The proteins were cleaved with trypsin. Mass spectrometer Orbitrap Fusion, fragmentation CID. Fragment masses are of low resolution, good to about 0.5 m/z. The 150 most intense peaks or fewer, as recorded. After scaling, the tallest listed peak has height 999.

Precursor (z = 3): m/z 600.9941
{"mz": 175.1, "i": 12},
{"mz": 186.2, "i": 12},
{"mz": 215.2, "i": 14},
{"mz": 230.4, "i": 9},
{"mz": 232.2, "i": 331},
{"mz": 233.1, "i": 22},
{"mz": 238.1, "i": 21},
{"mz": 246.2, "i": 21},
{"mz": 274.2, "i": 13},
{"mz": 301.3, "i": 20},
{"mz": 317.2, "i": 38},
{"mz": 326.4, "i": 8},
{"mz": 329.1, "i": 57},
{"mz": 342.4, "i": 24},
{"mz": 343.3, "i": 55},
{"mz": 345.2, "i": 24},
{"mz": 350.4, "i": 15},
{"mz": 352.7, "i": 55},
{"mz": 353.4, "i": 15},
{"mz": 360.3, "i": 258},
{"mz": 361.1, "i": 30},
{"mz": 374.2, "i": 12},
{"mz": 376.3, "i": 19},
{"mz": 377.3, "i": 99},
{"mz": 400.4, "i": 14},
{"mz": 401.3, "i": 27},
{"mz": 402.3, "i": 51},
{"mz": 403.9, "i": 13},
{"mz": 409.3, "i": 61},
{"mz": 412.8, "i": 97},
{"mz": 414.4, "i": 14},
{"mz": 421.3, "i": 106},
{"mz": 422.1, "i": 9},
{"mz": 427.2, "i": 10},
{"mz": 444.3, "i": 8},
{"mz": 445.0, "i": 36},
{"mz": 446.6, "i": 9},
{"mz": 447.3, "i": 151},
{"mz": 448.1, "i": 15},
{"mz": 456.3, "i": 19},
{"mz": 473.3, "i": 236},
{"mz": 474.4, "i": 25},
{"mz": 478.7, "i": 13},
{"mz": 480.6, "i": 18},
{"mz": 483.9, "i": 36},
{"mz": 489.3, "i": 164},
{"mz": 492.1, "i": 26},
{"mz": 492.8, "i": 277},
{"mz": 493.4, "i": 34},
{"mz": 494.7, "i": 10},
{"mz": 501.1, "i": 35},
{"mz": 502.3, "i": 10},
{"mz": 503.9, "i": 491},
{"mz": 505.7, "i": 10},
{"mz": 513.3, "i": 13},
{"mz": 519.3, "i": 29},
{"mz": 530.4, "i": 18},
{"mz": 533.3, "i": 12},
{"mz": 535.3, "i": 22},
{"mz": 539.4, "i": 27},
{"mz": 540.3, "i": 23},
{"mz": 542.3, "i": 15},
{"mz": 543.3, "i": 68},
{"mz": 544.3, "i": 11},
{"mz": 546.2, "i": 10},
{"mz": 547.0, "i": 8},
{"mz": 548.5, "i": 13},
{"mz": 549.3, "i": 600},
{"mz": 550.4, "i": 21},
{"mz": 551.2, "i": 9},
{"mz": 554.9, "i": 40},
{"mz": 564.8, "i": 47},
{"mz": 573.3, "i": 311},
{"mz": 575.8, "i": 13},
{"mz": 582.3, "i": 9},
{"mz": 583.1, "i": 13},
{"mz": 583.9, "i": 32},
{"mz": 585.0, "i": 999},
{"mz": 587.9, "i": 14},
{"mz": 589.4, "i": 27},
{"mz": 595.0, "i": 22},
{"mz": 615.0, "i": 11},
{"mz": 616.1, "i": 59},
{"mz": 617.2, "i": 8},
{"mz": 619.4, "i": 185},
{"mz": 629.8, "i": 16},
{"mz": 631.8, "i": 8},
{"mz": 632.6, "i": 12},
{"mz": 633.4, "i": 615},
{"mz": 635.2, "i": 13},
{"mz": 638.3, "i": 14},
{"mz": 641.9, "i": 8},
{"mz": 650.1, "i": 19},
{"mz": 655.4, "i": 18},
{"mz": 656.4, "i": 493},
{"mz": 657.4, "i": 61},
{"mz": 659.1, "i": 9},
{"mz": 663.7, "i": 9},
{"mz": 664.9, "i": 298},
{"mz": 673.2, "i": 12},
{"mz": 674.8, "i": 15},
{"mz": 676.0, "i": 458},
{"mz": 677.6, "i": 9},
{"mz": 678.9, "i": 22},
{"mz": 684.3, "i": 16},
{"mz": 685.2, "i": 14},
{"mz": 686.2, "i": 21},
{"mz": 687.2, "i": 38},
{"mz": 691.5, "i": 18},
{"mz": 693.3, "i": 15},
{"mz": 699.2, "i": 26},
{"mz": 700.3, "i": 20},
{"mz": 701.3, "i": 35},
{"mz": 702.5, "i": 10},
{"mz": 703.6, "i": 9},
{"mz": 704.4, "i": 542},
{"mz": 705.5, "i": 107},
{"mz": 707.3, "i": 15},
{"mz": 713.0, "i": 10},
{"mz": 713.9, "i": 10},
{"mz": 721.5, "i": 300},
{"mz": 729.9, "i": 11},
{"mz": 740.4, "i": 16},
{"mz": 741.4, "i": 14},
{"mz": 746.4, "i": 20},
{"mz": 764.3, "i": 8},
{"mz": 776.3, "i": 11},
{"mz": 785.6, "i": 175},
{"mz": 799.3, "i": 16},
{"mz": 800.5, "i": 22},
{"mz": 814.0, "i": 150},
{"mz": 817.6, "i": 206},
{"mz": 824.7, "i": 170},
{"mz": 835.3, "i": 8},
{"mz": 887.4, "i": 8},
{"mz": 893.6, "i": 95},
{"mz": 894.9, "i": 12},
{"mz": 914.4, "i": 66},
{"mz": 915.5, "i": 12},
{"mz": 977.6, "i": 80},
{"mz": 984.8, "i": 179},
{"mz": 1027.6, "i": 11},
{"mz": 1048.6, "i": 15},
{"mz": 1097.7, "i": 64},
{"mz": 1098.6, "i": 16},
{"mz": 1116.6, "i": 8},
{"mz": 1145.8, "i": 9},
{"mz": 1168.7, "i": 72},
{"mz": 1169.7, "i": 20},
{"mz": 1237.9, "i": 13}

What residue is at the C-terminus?
That is arginine (R).

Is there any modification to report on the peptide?
Yes, as follows: a TMT 6/10/11-plex tag on the N-terminus, carbamidomethylation on C7 and carbamidomethylation on C10.

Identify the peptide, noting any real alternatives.
(tmt)-IAELPAC(cam)LAC(cam)LQGR
Probability: 0.99

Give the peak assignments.
585.0 (b9++) | 633.4 (y5) | 549.3 (b8++) | 704.4 (y6) | 656.4 (b4) | 232.2 (y2) | 573.3 (y10++) | 721.5 (b11++) | 664.9 (b10++) | 492.8 (b7++) | 360.3 (y3) | 473.3 (y4) | 817.6 (y7) | 984.8 (b7) | 785.6 (b12++) | 824.7 (b6) | 489.3 (y8++) | 814.0 (b13++) | 705.5 (y6 M+1) | 377.3 (b5++) | 412.8 (b6++) | 977.6 (y8) | 1168.7 (b9) | 543.3 (b3) | 1097.7 (b8) | 657.4 (b4 M+1) | 409.3 (y7++) | 317.2 (y5++) | 474.4 (y4 M+1) | 1169.7 (b9 M+1) | 1098.6 (b8 M+1) | 544.3 (b3 M+1)

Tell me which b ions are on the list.
b3, b4, b5, b6, b7, b8, b9, b10, b11, b12 and b13.

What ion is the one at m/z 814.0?
m/z 814.0: b13++, the first 13 residues (IAELPACLACLQG), charge 2+.